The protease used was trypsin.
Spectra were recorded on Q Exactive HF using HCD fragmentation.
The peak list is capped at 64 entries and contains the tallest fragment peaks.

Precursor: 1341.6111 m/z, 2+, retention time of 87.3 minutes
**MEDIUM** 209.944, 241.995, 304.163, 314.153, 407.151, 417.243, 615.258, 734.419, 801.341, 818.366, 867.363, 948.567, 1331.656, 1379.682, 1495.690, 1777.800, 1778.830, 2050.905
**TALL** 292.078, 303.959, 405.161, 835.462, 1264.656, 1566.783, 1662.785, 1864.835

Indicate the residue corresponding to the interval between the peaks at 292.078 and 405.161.
Measured gap 113.083 versus residue mass 113.084: a match to leucine or isoleucine (L/I).

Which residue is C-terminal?
Arginine, symbol R.

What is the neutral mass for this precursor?
2681.208 Da, obtained as 2 × (m/z − 1.00728).

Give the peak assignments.
1662.785 [y_16], 405.161 [b_3], 1264.656 [y_12], 1864.835 [y_18], 292.078 [b_2], 835.462 [y_7], 417.243 [y_3], 1379.682 [y_13], 801.341 [b_6-NH3], 818.366 [b_6], 948.567 [y_8], 1777.800 [y_17], 615.258 [b_5-NH3], 2050.905 [y_19], 734.419 [y_6], 304.163 [y_2]

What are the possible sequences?
MC(cam)LLNWSDPADDGGSDITGFIIER - high, 99%

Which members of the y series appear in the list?
y2, y3, y6, y7, y8, y12, y13, y16, y17, y18 and y19.

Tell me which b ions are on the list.
b2, b3 and b6.

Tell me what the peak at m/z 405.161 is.
What appears at m/z 405.161 is b_3, namely the first 3 residues (MCL), charge 1+.

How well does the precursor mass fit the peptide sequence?
Using the theoretical m/z of 1341.6124, one obtains an error of -0.9 ppm.